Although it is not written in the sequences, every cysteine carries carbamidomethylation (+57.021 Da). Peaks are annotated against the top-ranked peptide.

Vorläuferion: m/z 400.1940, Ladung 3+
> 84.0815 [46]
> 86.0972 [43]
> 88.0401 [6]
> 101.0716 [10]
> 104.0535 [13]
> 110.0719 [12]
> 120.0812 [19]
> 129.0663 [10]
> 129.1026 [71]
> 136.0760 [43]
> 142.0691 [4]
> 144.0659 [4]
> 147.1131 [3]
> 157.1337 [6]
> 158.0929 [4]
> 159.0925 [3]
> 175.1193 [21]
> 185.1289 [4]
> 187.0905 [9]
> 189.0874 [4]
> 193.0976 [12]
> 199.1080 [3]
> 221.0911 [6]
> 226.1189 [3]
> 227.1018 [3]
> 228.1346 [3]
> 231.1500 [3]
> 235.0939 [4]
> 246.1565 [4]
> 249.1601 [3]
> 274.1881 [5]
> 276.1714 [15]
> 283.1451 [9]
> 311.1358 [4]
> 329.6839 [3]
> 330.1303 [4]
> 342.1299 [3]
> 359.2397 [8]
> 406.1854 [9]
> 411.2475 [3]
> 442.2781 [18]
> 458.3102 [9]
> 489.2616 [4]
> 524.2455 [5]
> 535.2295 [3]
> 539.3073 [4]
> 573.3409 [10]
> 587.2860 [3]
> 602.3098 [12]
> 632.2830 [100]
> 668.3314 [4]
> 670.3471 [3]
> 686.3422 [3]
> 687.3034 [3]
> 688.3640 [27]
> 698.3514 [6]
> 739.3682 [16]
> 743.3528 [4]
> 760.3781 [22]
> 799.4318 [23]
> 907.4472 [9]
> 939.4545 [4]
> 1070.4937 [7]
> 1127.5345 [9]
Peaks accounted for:
* 175.1193 = y1 +R
* 406.1854 = y3 +AC
* 535.2295 = y4 +E
* 632.2830 = y5 +P
* 760.3781 = y6 +K
* 907.4472 = y7 +F
* 1127.5345 = y9 +GY
* 129.0663 = b2 +AG
* 158.0929 = y1-17
* 743.3528 = y6-17
* 101.0716 = a2
* 84.0815 = immonium K-17
* 120.0812 = immonium F
* 136.0760 = immonium Y
Hits: {"AGYFKPEACR": "very high, 98%"}
Calculated mass: 1197.5601 Da | Precursor error: +0.1 ppm | Matched intensity: 41% | Bond coverage: 8 of 9 | Protein match: Valine--tRNA ligase, mitochondrial (SMACR_05409, A0A8S8ZMW2) | Residues: 149-158 | Protein's organism: Sordaria macrospora

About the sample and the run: The specimen is from Sordaria macrospora. Sample details: material: mycelium; medium: Sordaria Westergaard's medium with 50 nM biotin and 40 mg/L arginine; time: 4 days growth; treatment: biotin boost 10 µM, 30 min; extract: biotin affinity purification (Strep-Tactin). enzyme=trypsin. Mass spectrometer: Q Exactive HF. Where isotope peaks gave a fragment's charge, it was converted to its singly charged m/z.